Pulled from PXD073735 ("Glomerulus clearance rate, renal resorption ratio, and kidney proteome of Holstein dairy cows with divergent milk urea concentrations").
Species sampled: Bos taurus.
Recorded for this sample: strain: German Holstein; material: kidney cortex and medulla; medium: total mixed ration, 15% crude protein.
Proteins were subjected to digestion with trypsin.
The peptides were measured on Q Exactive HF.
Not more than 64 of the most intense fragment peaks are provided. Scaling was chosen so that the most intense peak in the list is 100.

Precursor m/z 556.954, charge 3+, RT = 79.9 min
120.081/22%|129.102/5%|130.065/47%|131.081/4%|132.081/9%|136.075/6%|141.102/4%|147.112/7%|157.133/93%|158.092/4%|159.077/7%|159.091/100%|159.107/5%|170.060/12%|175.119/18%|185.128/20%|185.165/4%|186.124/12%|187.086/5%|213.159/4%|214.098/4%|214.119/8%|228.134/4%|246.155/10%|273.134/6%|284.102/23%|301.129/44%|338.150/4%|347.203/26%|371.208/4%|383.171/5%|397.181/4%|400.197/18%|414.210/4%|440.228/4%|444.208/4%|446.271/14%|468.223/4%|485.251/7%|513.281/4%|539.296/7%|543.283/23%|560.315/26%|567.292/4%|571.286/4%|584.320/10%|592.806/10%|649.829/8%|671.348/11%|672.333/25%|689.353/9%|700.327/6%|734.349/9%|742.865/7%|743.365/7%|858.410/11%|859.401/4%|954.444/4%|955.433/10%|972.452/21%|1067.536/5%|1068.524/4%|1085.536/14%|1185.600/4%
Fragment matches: -
Interpretation: no peptide assigned
Observed mass: 1667.840 Da